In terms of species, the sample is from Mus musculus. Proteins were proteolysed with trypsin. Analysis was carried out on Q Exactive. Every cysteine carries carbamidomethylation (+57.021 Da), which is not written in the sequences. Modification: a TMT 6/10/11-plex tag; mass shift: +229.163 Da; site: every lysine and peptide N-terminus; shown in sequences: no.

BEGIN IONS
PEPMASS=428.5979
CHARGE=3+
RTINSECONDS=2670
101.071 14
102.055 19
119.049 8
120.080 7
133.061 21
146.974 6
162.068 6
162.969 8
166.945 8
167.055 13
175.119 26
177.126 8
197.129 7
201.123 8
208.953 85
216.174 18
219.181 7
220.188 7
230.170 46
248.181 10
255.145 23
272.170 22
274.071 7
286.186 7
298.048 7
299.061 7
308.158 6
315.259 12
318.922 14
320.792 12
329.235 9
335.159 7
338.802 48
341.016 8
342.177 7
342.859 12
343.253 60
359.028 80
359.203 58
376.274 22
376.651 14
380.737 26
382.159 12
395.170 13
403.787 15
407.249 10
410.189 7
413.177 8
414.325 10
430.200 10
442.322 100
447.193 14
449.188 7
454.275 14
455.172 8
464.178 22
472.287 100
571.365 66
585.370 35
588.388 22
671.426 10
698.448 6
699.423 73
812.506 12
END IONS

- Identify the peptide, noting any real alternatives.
  * LVEQLLSPR [almost certain, 99%]

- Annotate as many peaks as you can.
    101.071 Imm-Q
  102.055 Imm-E
  175.119 y1
  201.123 LS internal
  230.170 tag ion
  255.145 y2-17
  272.170 y2
  315.259 a1
  342.177 y3-17
  343.253 b1
  359.203 y3
  414.325 a2
  442.322 b2
  454.275 y4-18
  472.287 y4
  571.365 b3
  585.370 y5
  671.426 a4
  699.423 b4
  812.506 b5

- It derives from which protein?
  Septin (Gm49601, A0A338P6R8), residues 11 to 19.

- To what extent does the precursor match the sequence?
  m/z (calc) = 428.6010; error = -7.2 ppm.

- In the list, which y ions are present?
  y1, y2, y3, y4 and y5.